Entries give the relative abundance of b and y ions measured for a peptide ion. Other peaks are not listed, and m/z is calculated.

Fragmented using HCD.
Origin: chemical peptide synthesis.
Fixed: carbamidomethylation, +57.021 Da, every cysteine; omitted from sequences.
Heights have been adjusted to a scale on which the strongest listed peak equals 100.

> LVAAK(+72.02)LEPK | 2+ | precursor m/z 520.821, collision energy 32
m/z = 147.113, h = 47.41, label = y1
m/z = 213.160, h = 42.72, label = b2
m/z = 244.166, h = 34.91, label = y2
m/z = 284.197, h = 10.35, label = b3
m/z = 355.234, h = 3.85, label = b4
m/z = 373.208, h = 6.90, label = y3
m/z = 379.226, h = 2.11, label = y6^2
m/z = 399.242, h = 2.67, label = b7^2
m/z = 414.745, h = 9.65, label = y7^2
m/z = 486.292, h = 6.16, label = y4
m/z = 686.408, h = 4.82, label = y5
m/z = 757.445, h = 28.98, label = y6
m/z = 797.477, h = 7.89, label = b7
m/z = 828.483, h = 100.00, label = y7
m/z = 927.551, h = 13.11, label = y8

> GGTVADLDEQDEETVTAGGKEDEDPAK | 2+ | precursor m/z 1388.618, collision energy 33
m/z = 147.113, h = 12.85, label = y1
m/z = 216.098, h = 20.31, label = b3
m/z = 218.150, h = 19.92, label = y2
m/z = 315.203, h = 100.00, label = y3
m/z = 559.272, h = 22.80, label = y5
m/z = 1045.480, h = 26.03, label = y10
m/z = 1116.517, h = 21.85, label = y11
m/z = 1217.564, h = 54.59, label = y12

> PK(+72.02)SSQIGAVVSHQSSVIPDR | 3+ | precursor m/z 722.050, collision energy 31
m/z = 175.119, h = 100.00, label = y1
m/z = 290.146, h = 2.59, label = y2
m/z = 298.176, h = 67.58, label = b2
m/z = 385.208, h = 19.21, label = b3
m/z = 385.706, h = 16.60, label = b7^2
m/z = 387.199, h = 61.82, label = y3
m/z = 421.224, h = 25.71, label = b8^2
m/z = 470.759, h = 4.12, label = b9^2
m/z = 500.283, h = 23.56, label = y4
m/z = 519.770, h = 14.49, label = y9^2
m/z = 520.293, h = 12.82, label = b10^2
m/z = 563.286, h = 7.60, label = y10^2
m/z = 599.351, h = 7.73, label = y5
m/z = 600.299, h = 27.78, label = b5
m/z = 612.820, h = 13.72, label = y11^2
m/z = 632.338, h = 17.37, label = b12^2
m/z = 662.354, h = 18.70, label = y12^2
m/z = 686.383, h = 36.45, label = y6
m/z = 696.367, h = 11.40, label = b13^2
m/z = 697.873, h = 3.39, label = y13^2
m/z = 726.384, h = 30.79, label = y14^2
m/z = 770.404, h = 12.94, label = b7
m/z = 773.415, h = 64.99, label = y7
m/z = 782.926, h = 12.62, label = y15^2
m/z = 841.441, h = 31.98, label = b8
m/z = 890.471, h = 3.35, label = y17^2
m/z = 901.474, h = 55.96, label = y8
m/z = 933.987, h = 21.30, label = y18^2
m/z = 940.510, h = 36.89, label = b9
m/z = 1034.045, h = 13.73, label = y19^2
m/z = 1038.533, h = 15.60, label = y9
m/z = 1125.565, h = 34.79, label = y10
m/z = 1224.633, h = 18.16, label = y11
m/z = 1263.669, h = 3.76, label = b12
m/z = 1323.702, h = 2.27, label = y12
m/z = 1451.760, h = 14.29, label = y14
m/z = 1564.844, h = 2.26, label = y15

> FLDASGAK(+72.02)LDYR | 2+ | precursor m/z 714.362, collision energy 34
m/z = 175.119, h = 25.90, label = y1
m/z = 261.160, h = 18.01, label = b2
m/z = 338.182, h = 73.78, label = y2
m/z = 376.187, h = 34.86, label = b3
m/z = 419.227, h = 3.86, label = y6^2
m/z = 447.224, h = 3.77, label = b4
m/z = 453.209, h = 7.14, label = y3
m/z = 491.254, h = 1.64, label = y8^2
m/z = 566.293, h = 12.27, label = y4
m/z = 662.314, h = 1.99, label = b7
m/z = 766.409, h = 20.10, label = y5
m/z = 837.446, h = 13.31, label = y6
m/z = 894.468, h = 52.00, label = y7
m/z = 981.500, h = 69.53, label = y8
m/z = 1052.537, h = 41.99, label = y9
m/z = 1167.564, h = 100.00, label = y10
m/z = 1280.648, h = 5.83, label = y11